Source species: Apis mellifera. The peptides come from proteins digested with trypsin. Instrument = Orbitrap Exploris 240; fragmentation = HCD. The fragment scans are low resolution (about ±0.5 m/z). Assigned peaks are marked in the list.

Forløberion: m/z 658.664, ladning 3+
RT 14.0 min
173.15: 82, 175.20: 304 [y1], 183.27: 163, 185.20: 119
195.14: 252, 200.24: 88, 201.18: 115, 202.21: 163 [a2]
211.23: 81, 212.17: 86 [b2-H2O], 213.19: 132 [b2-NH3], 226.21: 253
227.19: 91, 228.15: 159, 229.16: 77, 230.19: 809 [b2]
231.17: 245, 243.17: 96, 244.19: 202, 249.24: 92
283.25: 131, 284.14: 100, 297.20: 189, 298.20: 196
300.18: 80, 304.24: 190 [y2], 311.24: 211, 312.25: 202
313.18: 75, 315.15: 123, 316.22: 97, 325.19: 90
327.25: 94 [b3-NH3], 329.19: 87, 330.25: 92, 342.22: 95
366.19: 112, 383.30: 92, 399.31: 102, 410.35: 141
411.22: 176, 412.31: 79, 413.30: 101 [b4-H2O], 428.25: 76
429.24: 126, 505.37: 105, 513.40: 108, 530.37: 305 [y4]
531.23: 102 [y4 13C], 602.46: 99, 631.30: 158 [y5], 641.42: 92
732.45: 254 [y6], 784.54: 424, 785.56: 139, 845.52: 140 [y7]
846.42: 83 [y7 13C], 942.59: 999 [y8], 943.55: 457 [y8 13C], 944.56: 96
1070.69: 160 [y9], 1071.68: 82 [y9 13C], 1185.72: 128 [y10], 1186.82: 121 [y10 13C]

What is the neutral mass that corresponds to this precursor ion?
1972.970 Da, found by subtracting 1.00728 from the m/z and multiplying the difference by 3.

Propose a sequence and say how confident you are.
TQNSGTSIDKPLTTPEER, 99%